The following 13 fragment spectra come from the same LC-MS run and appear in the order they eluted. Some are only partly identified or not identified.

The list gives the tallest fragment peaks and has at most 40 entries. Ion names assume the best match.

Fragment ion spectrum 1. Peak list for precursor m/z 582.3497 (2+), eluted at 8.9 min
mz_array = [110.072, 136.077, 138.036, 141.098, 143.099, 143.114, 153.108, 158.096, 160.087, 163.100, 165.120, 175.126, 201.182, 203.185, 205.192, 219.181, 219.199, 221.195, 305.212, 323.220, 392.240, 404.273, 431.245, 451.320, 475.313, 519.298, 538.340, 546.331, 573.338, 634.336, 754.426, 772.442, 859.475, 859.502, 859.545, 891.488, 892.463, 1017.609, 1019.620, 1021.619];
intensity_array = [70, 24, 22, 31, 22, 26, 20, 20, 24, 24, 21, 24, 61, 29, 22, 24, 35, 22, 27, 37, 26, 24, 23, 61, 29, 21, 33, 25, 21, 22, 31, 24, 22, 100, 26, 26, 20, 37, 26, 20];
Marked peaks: none made
Candidate: no confident match

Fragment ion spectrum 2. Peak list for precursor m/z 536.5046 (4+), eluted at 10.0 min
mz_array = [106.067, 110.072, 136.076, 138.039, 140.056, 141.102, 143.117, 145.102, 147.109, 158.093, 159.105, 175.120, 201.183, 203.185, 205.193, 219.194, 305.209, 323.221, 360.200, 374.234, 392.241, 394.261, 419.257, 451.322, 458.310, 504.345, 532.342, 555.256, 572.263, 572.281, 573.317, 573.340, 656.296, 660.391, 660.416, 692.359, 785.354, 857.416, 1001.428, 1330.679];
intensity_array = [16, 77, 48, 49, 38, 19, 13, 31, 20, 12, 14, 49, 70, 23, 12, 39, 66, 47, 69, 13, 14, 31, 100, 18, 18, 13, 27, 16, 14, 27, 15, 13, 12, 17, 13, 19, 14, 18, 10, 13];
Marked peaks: none made
Candidate: no reliable match

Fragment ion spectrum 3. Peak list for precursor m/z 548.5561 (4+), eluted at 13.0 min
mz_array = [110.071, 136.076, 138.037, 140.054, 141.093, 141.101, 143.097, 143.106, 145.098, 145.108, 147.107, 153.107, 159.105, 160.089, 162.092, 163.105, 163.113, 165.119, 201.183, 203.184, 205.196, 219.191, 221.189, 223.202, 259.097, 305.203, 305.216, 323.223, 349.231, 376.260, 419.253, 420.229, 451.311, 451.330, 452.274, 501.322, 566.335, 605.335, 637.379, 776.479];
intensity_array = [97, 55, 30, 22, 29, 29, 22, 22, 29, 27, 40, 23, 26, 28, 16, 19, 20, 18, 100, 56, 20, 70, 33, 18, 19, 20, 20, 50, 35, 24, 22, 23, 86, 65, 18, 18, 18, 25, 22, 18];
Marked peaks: none made
Candidate: unknown

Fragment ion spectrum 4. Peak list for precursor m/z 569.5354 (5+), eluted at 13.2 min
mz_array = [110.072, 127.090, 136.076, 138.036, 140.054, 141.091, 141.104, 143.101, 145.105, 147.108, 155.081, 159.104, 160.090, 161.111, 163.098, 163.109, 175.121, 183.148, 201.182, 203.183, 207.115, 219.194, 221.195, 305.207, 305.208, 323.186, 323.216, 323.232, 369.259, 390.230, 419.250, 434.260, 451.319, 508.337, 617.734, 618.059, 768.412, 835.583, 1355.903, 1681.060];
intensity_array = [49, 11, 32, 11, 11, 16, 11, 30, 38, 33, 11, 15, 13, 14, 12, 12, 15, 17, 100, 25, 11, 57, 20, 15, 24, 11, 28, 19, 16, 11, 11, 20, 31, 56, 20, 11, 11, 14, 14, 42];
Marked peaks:
y1 451.319
y2 508.337
y4 768.412
b1++ 369.259
b4 1355.903
b7 1681.060
b9+++ 617.734
cleaved tag 305.208
Candidate: [+304.2054]-K[+304.2054]VSK[+304.2054]PIDLGPQEMGK[+304.2054] (fairly high)

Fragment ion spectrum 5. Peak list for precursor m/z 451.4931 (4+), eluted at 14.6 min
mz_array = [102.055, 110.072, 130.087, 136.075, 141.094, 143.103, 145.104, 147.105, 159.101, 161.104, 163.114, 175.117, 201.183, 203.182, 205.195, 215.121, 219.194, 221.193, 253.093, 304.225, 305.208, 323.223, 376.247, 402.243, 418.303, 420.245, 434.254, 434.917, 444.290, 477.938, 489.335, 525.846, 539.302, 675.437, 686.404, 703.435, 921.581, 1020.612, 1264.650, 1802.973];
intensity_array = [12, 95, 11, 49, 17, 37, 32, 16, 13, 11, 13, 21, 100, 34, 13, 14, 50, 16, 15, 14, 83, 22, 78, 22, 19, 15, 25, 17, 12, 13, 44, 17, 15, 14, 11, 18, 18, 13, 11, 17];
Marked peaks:
y1 175.117
y3 402.243
y4 539.302
b3 703.435
b6 1020.612
b3-NH3 686.404
a3 675.437
prec 1802.973
E immonium 102.055
H immonium 110.072
cleaved tag 305.208
Candidate: [+304.2054]-RLELFGEDHNIR (medium)

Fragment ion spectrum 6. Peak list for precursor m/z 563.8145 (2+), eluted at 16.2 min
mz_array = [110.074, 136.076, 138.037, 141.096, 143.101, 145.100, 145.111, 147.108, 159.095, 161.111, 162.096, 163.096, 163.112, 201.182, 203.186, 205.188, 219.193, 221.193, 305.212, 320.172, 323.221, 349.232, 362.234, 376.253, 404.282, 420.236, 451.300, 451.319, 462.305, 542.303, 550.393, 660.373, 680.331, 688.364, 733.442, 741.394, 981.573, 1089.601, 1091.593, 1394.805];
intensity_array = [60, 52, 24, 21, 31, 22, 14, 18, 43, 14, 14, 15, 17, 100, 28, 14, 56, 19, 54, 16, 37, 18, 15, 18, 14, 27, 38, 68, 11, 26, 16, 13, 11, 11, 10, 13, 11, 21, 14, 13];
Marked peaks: none made
Candidate: unknown

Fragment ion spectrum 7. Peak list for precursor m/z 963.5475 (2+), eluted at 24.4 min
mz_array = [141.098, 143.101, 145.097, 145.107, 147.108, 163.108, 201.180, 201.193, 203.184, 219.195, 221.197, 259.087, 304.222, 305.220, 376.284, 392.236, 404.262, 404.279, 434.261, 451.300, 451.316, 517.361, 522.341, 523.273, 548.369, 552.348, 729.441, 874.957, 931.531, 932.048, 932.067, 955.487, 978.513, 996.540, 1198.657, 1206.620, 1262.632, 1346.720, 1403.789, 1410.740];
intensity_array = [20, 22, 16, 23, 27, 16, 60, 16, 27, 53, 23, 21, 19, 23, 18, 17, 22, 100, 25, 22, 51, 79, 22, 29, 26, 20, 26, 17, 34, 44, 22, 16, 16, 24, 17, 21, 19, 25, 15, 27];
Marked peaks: none made
Candidate: no confident match

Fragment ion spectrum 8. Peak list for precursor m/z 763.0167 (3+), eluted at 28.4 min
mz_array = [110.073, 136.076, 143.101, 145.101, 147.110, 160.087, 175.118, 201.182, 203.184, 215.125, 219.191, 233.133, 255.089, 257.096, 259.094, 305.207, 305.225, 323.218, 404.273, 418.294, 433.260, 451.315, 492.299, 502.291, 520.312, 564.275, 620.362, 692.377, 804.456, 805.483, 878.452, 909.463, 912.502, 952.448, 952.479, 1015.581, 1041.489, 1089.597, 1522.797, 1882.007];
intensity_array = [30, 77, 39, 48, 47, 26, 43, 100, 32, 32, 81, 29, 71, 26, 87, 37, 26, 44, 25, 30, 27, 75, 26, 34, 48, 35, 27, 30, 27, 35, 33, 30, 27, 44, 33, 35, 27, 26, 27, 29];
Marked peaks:
y1 175.118
y9 1041.489
b3 520.312
b7 952.479
b3-H2O 502.291
a3 492.299
Y immonium 136.076
Candidate: [+304.2054]-AGSPYGDMYGTFGDNQFR (low)

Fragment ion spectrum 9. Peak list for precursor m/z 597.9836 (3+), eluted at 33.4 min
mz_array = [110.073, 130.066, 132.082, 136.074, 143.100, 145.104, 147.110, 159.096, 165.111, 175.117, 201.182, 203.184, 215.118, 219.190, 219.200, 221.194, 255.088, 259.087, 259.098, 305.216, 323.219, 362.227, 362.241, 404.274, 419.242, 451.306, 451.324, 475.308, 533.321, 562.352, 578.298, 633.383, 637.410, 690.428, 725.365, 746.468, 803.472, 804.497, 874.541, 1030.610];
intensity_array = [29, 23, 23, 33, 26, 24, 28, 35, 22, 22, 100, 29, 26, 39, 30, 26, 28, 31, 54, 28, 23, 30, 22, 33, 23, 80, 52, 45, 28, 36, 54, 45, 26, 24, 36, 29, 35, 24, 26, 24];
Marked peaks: none made
Candidate: no confident match

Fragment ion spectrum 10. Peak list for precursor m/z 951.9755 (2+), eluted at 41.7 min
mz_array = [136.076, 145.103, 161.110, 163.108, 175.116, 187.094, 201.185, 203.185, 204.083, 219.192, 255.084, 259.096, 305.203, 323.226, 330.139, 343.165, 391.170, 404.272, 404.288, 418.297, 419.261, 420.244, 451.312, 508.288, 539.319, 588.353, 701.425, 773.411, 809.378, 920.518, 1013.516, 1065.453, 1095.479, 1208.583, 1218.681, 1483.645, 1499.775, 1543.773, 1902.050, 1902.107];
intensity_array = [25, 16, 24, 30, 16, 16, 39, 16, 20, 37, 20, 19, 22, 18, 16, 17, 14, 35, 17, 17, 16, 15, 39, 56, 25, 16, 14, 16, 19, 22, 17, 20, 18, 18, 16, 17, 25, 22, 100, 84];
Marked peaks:
y1 175.116
b1 419.261
Candidate: [+304.2054]-NASDFELEVAFSNR (low); [+304.2054]-ASQVGM[+15.9949]RIYSEGER (very low)
The evidence is split between these peptides.

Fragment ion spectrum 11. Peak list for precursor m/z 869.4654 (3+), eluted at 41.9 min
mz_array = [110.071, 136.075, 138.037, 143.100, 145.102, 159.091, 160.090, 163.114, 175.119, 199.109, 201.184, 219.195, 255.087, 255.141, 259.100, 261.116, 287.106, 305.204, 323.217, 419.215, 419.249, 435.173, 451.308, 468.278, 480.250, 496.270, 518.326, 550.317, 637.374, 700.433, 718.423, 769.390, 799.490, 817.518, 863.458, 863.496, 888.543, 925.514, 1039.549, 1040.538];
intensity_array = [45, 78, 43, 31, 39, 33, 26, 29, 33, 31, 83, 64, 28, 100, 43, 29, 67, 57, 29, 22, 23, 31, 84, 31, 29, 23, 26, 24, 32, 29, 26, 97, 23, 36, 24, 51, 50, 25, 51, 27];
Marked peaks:
y3 637.374
b1 419.249
b2 518.326
b5 817.518
b6 888.543
b4-H2O 700.433
b5-H2O 799.490
prec-H2O+++ 863.458
Y immonium 136.075
Candidate: [+304.2054]-NVLSVAIETDYSFPEADK[+304.2054] (medium)

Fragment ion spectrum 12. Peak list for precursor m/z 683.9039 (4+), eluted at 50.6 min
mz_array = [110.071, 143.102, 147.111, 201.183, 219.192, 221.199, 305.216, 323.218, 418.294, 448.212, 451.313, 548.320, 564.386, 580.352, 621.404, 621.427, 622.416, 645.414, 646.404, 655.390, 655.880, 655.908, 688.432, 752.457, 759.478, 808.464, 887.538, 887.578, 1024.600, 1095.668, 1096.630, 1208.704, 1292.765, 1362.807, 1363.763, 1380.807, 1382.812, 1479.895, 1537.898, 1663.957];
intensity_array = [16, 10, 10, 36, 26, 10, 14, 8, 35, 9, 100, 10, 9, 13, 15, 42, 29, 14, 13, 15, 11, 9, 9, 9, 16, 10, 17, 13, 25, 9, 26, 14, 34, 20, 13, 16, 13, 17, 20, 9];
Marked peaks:
y1 451.313
b1 418.294
b3 645.414
b9 1663.957
Candidate: [+304.2054]-LNLESQLK[+304.2054]EFRNGGSK[+304.2054] (low)

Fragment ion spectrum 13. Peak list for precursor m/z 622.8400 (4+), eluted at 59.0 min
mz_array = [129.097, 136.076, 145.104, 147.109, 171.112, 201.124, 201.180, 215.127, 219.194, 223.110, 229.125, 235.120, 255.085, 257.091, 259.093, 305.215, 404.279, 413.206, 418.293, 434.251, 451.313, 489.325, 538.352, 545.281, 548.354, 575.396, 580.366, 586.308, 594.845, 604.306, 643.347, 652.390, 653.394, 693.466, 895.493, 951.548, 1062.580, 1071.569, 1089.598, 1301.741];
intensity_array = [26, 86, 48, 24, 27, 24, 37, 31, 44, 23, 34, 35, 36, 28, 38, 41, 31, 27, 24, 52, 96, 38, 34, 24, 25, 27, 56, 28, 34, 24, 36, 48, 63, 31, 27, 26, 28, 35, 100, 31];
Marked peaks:
y1 451.313
y2 580.366
b1 434.251
Y immonium 136.076
cleaved tag 305.215
Candidate: [+304.2054]-EYQEAVETITDVLLEK[+304.2054] (low)

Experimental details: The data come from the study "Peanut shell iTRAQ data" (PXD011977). Biological source: Arachis hypogaea. The sample: run type: fraction series; material: shell; extract: high-pH reversed-phase peptide fraction; itraq channels: mixed treatment conditions. The peptides result from digestion with trypsin. Instrument used: TripleTOF 5600.